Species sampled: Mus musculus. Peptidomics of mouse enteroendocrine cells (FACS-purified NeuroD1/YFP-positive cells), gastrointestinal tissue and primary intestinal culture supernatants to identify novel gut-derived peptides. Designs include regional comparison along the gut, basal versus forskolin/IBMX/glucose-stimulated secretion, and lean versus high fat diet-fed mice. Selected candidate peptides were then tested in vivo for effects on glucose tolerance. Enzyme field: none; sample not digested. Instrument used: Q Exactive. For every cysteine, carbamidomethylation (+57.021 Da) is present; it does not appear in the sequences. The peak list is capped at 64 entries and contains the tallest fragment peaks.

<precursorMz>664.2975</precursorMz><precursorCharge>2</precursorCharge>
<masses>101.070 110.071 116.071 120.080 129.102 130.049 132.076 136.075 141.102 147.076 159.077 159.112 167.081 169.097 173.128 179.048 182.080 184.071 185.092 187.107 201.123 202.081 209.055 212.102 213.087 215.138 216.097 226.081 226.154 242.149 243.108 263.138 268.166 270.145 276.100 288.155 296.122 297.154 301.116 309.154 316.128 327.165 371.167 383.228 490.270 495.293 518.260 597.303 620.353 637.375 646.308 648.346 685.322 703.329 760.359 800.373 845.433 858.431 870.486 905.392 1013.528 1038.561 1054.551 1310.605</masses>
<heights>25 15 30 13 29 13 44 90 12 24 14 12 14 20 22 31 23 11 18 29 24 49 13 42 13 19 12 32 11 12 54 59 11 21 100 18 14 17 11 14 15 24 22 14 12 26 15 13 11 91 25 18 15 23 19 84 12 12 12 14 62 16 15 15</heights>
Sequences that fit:
1. NQPSLGYGQSNY (90%)
Modified residues: none
Elemental formula: C57H82N16O21
Calculated mass: 1326.5840 Da
Explained intensity: 17%
Bond coverage: 5 of 11
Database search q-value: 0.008
Measured neutral mass: 1326.580 Da
Residues whose order the peaks leave open: N1-Q2, P3-G6, G8-S10
Assignments:
ion	m/z
Q immonium	101.07
Y immonium	136.08
y1	182.08
b2-NH3	226.08
b2	243.11
y2	296.12
b6	597.30
b7	760.36